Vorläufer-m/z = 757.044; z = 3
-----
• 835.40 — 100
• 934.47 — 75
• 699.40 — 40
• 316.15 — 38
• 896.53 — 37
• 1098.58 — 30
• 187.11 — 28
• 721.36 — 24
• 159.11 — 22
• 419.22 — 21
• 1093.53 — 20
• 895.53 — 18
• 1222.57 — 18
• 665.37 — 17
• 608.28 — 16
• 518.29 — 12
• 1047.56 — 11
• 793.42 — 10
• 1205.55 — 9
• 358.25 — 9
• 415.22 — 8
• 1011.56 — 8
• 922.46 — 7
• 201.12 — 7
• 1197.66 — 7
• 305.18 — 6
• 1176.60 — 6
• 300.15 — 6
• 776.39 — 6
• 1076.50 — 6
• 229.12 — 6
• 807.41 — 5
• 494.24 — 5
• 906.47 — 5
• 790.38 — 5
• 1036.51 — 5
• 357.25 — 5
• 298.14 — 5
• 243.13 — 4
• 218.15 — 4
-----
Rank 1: (cam)-LGEHNINVLEGNEQFVNSAK
Assignment confidence: 0.45
Also possible: LGEH(cam)NINVLEGNEQFVNSAK, probability 0.25
Same sequence; the site is what is uncertain.
Observed mass: 2268.110 Da
Labelled peaks, assuming the first:
| m/z | ion |
|---|---|
| 201.12 | y(2)-NH3 |
| 218.15 | y(2) |
| 243.13 | int LE |
| 300.15 | int LEG |
| 305.18 | y(3) |
| 419.22 | y(4) |
| 494.24 | b(4) |
| 518.29 | y(5) |
| 608.28 | b(5) |
| 665.37 | y(6) |
| 721.36 | b(6) |
| 776.39 | y(7)-NH3 |
| 793.42 | y(7) |
| 807.41 | a(7) |
| 835.40 | b(7) |
| 906.47 | a(8) |
| 922.46 | y(8) |
| 934.47 | b(8) |
| 1036.51 | y(9) |
| 1047.56 | b(9) |
| 1076.50 | y(10)-NH3 |
| 1093.53 | y(10) |
| 1176.60 | b(10) |
| 1205.55 | y(11)-NH3 |
| 1222.57 | y(11) |

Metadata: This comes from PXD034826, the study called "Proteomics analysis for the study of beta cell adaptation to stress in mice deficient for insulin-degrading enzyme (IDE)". Organism: Mus musculus. Sample details: strain: NOD; material: pancreatic islets. The peptides result from digestion with trypsin. Instrument = timsTOF. Processing: isotope clusters collapsed and converted to charge 1; other peaks left as measured.